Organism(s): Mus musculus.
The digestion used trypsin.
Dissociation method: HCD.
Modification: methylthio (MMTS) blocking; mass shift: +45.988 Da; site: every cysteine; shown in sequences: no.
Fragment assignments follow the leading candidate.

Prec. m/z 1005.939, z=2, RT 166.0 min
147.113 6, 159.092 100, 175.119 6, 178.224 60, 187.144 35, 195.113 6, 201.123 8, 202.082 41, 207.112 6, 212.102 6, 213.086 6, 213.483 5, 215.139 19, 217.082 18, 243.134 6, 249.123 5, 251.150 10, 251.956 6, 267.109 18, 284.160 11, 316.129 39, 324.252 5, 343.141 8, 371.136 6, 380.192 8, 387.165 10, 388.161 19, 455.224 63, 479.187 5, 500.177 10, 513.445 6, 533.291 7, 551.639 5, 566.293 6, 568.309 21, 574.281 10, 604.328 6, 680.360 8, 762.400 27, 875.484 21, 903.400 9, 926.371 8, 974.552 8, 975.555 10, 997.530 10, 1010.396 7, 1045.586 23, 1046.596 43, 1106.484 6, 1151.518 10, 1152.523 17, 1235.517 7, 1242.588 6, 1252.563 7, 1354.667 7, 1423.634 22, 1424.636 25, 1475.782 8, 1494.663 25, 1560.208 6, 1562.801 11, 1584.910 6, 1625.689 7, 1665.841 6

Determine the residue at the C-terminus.
Leucine or isoleucine, written L/I.

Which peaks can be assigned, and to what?
W immonium at 159.092, b2 at 202.082, b3-17 at 371.136, internal LHE at 380.192, internal WEA at 387.165, b3 at 388.161, y4 at 455.224, b4-17 at 500.177, y5 at 568.309, y8 at 903.400, y10 at 1151.518, y11 at 1252.563, y13 at 1423.634, y13 M+1 at 1424.636, y14 at 1494.663

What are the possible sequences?
SNWEAGNTFTCSVLHEGL
Match probability: 0.99
Next best: none

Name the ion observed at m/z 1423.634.
The peak at m/z 1423.634 comes from y13, that is, the last 13 residues (GNTFTCSVLHEGL), charge 1+.

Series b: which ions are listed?
b2 and b3.